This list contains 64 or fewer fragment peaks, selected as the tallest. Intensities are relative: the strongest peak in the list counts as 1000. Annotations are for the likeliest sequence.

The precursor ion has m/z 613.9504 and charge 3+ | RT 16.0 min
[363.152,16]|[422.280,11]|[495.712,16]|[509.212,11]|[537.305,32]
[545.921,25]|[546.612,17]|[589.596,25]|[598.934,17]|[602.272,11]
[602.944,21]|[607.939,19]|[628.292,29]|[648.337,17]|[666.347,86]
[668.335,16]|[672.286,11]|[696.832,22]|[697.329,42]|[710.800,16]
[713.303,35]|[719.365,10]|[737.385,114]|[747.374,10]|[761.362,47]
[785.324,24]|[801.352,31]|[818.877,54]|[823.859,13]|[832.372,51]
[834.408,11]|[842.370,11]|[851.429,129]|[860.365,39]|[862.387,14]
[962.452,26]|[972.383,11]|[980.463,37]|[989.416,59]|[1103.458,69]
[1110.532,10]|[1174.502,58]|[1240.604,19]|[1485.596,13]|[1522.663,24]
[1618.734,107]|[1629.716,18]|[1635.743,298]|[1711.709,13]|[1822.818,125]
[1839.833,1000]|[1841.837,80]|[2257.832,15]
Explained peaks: 422.280 y3; 537.305 y4; 666.347 y5; 737.385 y6; 851.429 y7; 980.463 y8; 696.832 y11++; 761.362 y12++; 1635.743 y13; 545.921 y13+++; 713.303 b6; 860.365 b7; 989.416 b8; 1103.458 b9; 1174.502 b10; 648.337 y5-H2O; 834.408 y7-NH3; 962.452 y8-H2O; 1618.734 y13-NH3; 842.370 b7-H2O; 972.383 b8-NH3; 832.372 a7; 1839.833 precursor; 509.212 NEHQ internal
Shortlist:
1. GFNEHQFENAEDFKK (confidence 0.99)
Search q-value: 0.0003; Measured neutral mass: 1838.829 Da

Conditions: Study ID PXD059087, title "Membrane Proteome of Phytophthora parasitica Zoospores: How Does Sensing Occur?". The material is from Phytophthora nicotianae. Recorded for this sample: material: zoospore cell body membrane fraction; time: zoospore stage; medium: V8 liquid medium, then 2% water agar for 7 days, zoospores released in water; extract: membrane-enriched (Mem-PER), SDS-PAGE gel band in-gel tryptic digest. Digested with trypsin. Mass spectrometer: timsTOF Pro.